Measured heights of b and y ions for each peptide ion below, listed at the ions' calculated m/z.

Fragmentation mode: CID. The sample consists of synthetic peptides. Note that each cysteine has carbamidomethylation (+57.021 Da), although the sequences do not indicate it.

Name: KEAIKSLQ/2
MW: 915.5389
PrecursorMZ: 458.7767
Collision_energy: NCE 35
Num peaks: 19
147.08 19 y1
221.64 7 b4++
238.15 1 y4++
258.14 7 b2
260.16 4 y2
294.69 3 y5++
329.18 9 b3
330.21 3 y6++
347.19 8 y3
385.74 10 b7++
394.73 9 y7++
442.27 35 b4
475.29 17 y4
570.36 13 b5
588.37 19 y5
657.39 5 b6
659.41 60 y6
770.48 39 b7
788.45 100 y7

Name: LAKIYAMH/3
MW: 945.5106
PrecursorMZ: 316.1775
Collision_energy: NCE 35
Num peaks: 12
156.08 5 y1
157.12 4 b3++
185.13 3 b2
261.11 3 y4++
287.12 3 y2
295.19 4 b5++
358.15 11 y3
381.70 30 y6++
417.22 100 y7++
426.31 2 b4
521.22 5 y4
634.30 6 y5

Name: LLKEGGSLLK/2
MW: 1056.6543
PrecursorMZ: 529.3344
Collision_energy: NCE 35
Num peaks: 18
227.18 6 b2
260.20 3 y2
355.27 4 b3
373.28 1 y3
399.74 2 b8++
416.25 100 y8++
456.28 2 b9++
472.79 21 y9++
484.31 14 b4
517.33 7 y5
541.33 1 b5
574.36 28 y6
685.39 10 b7
703.40 53 y7
798.47 5 b8
831.49 39 y8
911.56 8 b9
944.58 2 y9

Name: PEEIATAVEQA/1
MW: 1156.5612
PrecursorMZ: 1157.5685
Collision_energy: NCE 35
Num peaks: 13
356.15 13 b3
469.23 19 b4
517.26 2 y5
540.27 20 b5
618.31 10 y6
641.31 15 b6
689.35 8 y7
712.35 42 b7
802.43 3 y8
811.42 78 b8
931.47 3 y9
940.46 67 b9
1068.52 100 b10

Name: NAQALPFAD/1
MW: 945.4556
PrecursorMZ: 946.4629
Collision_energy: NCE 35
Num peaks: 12
314.15 4 b3
352.15 1 y3
385.18 10 b4
449.20 100 y4
498.27 79 b5
562.29 24 y5
595.32 2 b6
633.32 7 y6
742.39 16 b7
761.38 9 y7
813.43 63 b8
832.42 3 y8

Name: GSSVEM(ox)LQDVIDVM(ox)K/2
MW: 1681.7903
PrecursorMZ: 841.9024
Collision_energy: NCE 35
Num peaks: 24
294.15 17 y2
331.16 1 b4
393.22 18 y3
460.20 2 b5
508.24 100 y4
607.24 4 b6
612.30 2 y10++
621.33 48 y5
676.83 7 y11++
720.32 33 b7
726.36 8 y12++
769.88 5 y13++
813.39 4 y14++
835.42 2 y7
848.38 4 b8
963.41 45 b9
1062.48 25 b10
1076.57 26 y9
1175.56 51 b11
1223.60 23 y10
1290.59 15 b12
1352.64 22 y11
1389.66 17 b13
1536.69 8 b14

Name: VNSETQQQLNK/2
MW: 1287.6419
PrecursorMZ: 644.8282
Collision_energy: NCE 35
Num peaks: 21
214.12 20 b2
261.16 33 y2
301.15 6 b3
374.24 33 y3
430.19 16 b4
494.76 1 y8++
502.30 41 y4
531.24 8 b5
538.27 34 y9++
595.29 29 y10++
630.36 44 y5
659.30 17 b6
758.42 35 y6
787.36 22 b7
859.46 80 y7
915.42 26 b8
988.51 27 y8
1028.50 46 b9
1075.54 100 y9
1142.54 26 b10
1189.58 2 y10

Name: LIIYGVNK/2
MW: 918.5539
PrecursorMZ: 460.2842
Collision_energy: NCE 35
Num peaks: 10
227.18 30 b2
340.26 7 b3
347.20 4 y6++
360.22 3 y3
417.25 7 y4
503.32 3 b4
580.31 22 y5
659.41 3 b6
693.39 100 y6
806.48 2 y7